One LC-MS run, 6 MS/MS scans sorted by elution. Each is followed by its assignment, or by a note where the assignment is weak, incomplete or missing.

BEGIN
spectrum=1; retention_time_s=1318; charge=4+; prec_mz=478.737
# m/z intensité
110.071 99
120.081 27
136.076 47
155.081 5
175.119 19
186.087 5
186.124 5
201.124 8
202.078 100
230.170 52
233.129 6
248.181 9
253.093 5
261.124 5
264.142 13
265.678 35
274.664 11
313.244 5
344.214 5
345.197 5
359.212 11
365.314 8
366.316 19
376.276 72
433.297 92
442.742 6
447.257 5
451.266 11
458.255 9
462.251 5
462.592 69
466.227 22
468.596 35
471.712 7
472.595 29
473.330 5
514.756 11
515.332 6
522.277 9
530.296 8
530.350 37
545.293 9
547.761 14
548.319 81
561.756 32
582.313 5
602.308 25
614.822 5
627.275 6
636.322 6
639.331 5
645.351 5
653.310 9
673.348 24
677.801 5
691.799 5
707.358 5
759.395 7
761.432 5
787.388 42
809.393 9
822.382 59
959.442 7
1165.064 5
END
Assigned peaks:
110.071: imm. H
136.076: imm. Y
155.081: internal PG
186.087: internal NA
230.170: tag ion
253.093: internal DH
265.678: y3++
359.212: b1+
376.276: y1+
433.297: y2+
471.712: b6-NH3++
522.277: b2+
530.350: y3+
561.756: b7++
627.275: b8++
636.322: b3+
691.799: b9++
707.358: b4+
822.382: b5+
959.442: b6+
Best match: [+229.1629]-EYNADHYMEPGK[+229.1629]
Confidence in the match: 99%
Alternative assignments: none in contention
Mods: a TMT 6/10/11-plex tag on the N-terminus and a TMT 6/10/11-plex tag on K12
Residues the ladder does not order: none

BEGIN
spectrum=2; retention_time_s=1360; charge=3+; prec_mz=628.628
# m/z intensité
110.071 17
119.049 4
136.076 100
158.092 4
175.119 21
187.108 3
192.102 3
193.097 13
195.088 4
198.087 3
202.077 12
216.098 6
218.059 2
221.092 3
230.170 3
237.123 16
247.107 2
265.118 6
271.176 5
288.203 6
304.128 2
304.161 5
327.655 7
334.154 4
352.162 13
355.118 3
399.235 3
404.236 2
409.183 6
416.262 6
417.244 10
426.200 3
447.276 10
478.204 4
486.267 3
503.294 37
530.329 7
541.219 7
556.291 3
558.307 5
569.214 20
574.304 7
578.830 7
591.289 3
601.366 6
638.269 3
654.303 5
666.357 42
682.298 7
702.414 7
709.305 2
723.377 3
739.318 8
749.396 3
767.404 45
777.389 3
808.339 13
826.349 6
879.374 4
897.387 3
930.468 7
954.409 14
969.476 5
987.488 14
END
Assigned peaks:
110.071: imm. H
136.076: imm. Y
158.092: y1-NH3+
175.119: y1+
187.108: a2+
193.097: internal GY-CO
195.088: internal HG
198.087: internal SQ-H2O
216.098: internal SQ
218.059: internal GC[+57.0215]
221.092: internal GY
237.123: internal YT-CO
247.107: internal YT-H2O
265.118: internal YT
271.176: y2-NH3+
288.203: y2+
334.154: b3-H2O+
352.162: b3+
355.118: internal HGC[+57.0215]
399.235: y3-NH3+
409.183: b4+
416.262: y3+
486.267: y4-NH3+
503.294: y4+
541.219: a5+
569.214: b5+
654.303: a6+
666.357: y5+
682.298: b6+
739.318: b7+
749.396: y6-H2O+
767.404: y6+
808.339: b8-H2O+
826.349: b8+
879.374: b9-H2O+
897.387: b9+
930.468: y7+
954.409: b10+
969.476: y8-H2O+
987.488: y8+
Best match: DVHGC[+57.0215]IGSAGYTYSQLR
Confidence in the match: 99%
Alternative assignments: none in contention
Mods: carbamidomethylation on C5
Protein match: Uncharacterized protein (EU348_03080, A0A411DII8)
Residues the ladder does not order: D1-H3

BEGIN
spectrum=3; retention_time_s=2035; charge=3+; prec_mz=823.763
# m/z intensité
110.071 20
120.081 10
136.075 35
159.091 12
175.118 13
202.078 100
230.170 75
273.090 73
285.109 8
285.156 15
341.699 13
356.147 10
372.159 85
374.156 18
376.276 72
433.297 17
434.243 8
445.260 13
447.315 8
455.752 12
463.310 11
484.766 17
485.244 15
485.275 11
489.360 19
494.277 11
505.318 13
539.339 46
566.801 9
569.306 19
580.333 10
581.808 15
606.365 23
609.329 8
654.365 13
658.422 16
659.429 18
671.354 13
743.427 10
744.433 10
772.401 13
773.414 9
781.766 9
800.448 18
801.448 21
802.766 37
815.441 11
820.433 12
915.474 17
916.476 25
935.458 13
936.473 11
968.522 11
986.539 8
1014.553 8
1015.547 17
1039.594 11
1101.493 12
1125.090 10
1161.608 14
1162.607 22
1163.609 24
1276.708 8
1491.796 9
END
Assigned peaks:
136.075: imm. Y
230.170: tag ion
376.276: y1+
463.310: y2+
671.354: b5+
772.401: b6+
820.433: y6+
935.458: y7+
968.522: b8-H2O+
986.539: b8+
Best match: [+229.1629]-SDAPATLTYAEALDGGDQSK[+229.1629] selected as M+1
Confidence in the match: 75%
Alternative assignments: none of these (25%)

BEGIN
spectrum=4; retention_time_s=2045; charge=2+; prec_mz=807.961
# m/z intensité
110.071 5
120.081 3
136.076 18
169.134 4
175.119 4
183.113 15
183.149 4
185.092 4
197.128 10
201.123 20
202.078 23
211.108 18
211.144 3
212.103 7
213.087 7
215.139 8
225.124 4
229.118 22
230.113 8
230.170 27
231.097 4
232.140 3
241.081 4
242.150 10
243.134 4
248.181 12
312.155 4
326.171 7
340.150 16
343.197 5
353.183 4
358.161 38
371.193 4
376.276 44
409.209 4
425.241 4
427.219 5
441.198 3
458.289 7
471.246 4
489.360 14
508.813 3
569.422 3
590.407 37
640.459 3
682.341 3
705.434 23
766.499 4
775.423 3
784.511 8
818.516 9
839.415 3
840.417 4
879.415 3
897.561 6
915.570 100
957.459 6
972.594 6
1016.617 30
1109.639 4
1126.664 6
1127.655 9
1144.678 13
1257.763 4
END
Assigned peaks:
183.149: internal PL-CO
197.128: internal TI-H2O
201.123: a2+
211.108: b2-H2O+
211.144: internal PL
212.103: internal QT-H2O
215.139: internal TI
225.124: internal EI-H2O
229.118: b2+
230.113: internal QT
230.170: tag ion
242.150: internal IQ
243.134: internal EI
326.171: internal PLD
340.150: b3-H2O+
343.197: internal IQT
353.183: internal EIQ-H2O
358.161: b3+
371.193: internal EIQ
376.276: y1+
427.219: internal TPLD
458.289: y6++
471.246: b4+
489.360: y2+
508.813: y7++
590.407: y3+
682.341: b6-H2O+
705.434: y4+
818.516: y5+
897.561: y6-H2O+
915.570: y6+
1016.617: y7+
1126.664: y8-H2O+
1127.655: y8-NH3+
1144.678: y8+
1257.763: y9+
Best match: EVEIQTPLDTIK[+229.1629]
Confidence in the match: 99%
Alternative assignments: none in contention
Mods: a TMT 6/10/11-plex tag on K12
Residues the ladder does not order: E1-V2

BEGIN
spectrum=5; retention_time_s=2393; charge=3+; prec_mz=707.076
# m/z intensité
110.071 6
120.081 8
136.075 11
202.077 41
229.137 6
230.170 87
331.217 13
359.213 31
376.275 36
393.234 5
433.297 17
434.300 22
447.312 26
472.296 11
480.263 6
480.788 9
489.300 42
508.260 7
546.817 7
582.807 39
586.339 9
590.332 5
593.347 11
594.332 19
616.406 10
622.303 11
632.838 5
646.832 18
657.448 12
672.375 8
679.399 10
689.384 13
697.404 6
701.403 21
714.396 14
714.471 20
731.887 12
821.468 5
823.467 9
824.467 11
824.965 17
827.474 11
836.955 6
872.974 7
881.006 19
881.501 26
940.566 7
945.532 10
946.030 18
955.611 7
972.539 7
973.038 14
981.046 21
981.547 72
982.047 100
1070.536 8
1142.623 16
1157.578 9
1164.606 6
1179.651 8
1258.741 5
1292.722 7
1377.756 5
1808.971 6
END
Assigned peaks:
230.170: tag ion
331.217: a1+
359.213: b1+
376.275: y1+
447.312: y2+
472.296: b2+
546.817: y8++
586.339: b3+
590.332: y9++
657.448: y4+
701.403: prec-NH3+++
714.396: b4+
714.471: y5+
824.467: y13++
824.965: y13++ M+1
827.474: b5+
881.006: y14++
881.501: y14++ M+1
940.566: b6+
955.611: y7+
1164.606: b8+
1179.651: y9+
Best match: [+229.1629]-EINQLISDQIGPIAK[+229.1629], carrying a sodium ion in place of a proton (+21.982 Da) at an undetermined site
Confidence in the match: 90%
Alternative assignments: none in contention

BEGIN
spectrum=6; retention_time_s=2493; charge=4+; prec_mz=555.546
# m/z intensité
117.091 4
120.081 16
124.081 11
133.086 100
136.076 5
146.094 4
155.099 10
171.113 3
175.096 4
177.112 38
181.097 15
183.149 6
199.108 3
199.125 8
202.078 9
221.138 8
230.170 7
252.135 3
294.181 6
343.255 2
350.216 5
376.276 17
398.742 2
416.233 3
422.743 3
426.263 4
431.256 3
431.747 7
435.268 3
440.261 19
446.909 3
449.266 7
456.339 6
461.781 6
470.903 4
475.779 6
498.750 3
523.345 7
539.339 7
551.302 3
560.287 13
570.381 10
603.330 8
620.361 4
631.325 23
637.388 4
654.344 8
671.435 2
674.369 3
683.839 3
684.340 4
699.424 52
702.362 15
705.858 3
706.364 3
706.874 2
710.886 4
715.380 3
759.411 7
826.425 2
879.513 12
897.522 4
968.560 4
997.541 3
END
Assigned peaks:
120.081: imm. F
230.170: tag ion
376.276: y1+
416.233: b2+
523.345: y2+
560.287: b4+
603.330: a5+
620.361: y3-NH3+
631.325: b5+
637.388: y3+
654.344: y9++
674.369: a6+
702.362: b6+
710.886: y10++
759.411: y11++
Best match: [+229.1629]-GESGAAPITLFDATNFK[+229.1629] with a sodium ion in place of a proton (+21.982 Da); the site is not settled
Confidence in the match: 90%
Alternative assignments: none in contention

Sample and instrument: Species of origin: Chryseobacterium sp. P567. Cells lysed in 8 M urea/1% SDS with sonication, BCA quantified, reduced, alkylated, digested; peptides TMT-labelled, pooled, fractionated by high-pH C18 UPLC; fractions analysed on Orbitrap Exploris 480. Protease: trypsin. Peptides were fragmented with HCD and the spectra were recorded on Orbitrap Exploris 480.